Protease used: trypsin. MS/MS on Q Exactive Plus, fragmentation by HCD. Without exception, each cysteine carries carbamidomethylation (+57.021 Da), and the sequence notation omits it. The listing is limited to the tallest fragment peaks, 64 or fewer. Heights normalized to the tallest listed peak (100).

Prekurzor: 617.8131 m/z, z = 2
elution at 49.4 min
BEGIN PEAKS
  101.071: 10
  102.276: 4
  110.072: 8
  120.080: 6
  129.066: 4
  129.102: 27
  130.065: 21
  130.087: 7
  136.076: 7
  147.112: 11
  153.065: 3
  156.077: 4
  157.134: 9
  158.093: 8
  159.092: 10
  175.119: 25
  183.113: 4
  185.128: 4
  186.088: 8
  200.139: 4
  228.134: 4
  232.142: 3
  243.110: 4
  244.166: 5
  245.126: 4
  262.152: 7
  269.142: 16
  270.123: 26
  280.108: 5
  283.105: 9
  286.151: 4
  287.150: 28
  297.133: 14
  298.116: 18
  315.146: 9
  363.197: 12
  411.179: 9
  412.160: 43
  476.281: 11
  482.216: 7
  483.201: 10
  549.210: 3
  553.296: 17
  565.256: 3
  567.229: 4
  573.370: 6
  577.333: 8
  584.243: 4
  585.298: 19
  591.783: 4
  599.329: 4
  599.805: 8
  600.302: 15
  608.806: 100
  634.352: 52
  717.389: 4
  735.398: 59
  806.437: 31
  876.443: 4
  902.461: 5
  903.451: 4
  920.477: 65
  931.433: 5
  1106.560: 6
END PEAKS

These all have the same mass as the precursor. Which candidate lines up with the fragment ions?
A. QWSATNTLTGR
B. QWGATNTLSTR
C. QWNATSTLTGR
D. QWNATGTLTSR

The answer is D, QWNATGTLTSR. Compare the matched b and y ions: 5 for A, 7 for B, 8 for C and 11 for D.

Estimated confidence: almost certain
Ion assignments:
608.806 → parent-H2O++
920.477 → y9+
735.398 → y7+
634.352 → y6+
412.160 → b3-NH3+
806.437 → y8+
287.150 → a2+
175.119 → y1+
298.116 → b2-NH3+
297.133 → b2-H2O+
363.197 → y3+
476.281 → y4+
101.071 → a1+
159.092 → immonium W
483.201 → b4-NH3+
315.146 → b2+
411.179 → b3-H2O+
577.333 → y5+
158.093 → y1-NH3+
186.088 → int NA
482.216 → b4-H2O+
262.152 → y2+
1106.560 → y10+
902.461 → y9-H2O+
903.451 → y9-NH3+
717.389 → y7-H2O+
245.126 → y2-NH3+
584.243 → b5-NH3+